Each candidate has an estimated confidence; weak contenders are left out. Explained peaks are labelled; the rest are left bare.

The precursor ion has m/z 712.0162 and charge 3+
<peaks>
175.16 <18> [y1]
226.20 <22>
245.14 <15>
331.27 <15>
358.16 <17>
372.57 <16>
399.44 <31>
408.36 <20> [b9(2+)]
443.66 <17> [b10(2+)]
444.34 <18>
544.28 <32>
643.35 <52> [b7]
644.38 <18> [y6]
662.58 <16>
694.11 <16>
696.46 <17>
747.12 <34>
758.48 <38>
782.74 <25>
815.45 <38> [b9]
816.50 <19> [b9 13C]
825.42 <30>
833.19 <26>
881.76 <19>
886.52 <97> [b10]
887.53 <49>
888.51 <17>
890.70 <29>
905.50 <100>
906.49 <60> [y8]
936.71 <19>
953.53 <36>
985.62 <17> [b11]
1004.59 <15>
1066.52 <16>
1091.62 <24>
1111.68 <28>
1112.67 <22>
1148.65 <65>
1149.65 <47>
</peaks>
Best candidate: RGTGGVDTAAVGSVFDVSN(-nh3)ADR
Reliability: 0.35
Precursor neutral mass: 2133.027 Da

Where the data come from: Source organism: Homo sapiens. Sample conditions: material: skeletal muscle biopsy; clinical group: healthy (no neuromuscular disorder); extract: whole tissue protein lysate, tryptic digest. Peptides were produced with trypsin as the protease. Tandem mass spectra were obtained on Orbitrap Fusion Lumos by means of HCD fragmentation. Fragments were measured at unit resolution, so match them within 0.5 m/z.